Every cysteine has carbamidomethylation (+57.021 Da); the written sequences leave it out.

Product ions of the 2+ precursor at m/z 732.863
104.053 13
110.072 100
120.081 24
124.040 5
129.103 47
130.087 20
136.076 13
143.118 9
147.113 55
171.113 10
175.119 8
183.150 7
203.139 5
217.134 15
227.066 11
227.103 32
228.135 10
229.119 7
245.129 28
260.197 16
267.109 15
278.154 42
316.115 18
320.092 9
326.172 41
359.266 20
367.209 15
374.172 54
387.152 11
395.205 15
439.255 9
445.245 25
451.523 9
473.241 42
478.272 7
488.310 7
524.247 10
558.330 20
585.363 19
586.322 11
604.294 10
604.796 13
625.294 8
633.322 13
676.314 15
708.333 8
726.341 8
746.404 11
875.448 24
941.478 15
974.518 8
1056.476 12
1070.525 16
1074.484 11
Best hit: SGIHETTFNSIMK [0.99]
Modifications: none
Calculated monoisotopic mass: 1463.7079 Da
Termini: one end was not made by the enzyme
Assigned peaks:
104.053  Imm-M
110.072  Imm-H
120.081  Imm-F
129.103  y1-H2O
130.087  y1-NH3
147.113  y1
278.154  y2
367.209  a4
395.205  b4
478.272  y4
524.247  b5
604.294  y10(2+)
604.796  y10(2+) isotope
625.294  b6
708.333  b7-H2O
726.341  b7
941.478  y8
1056.476  b10-H2O
1070.525  y9
1074.484  b10

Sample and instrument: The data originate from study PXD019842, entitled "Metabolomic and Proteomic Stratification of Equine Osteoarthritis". Organism: Equus caballus. Recorded for this sample: material: synovial fluid; extract: ProteoMiner depleted. The protease used was trypsin. Instrument | Q Exactive.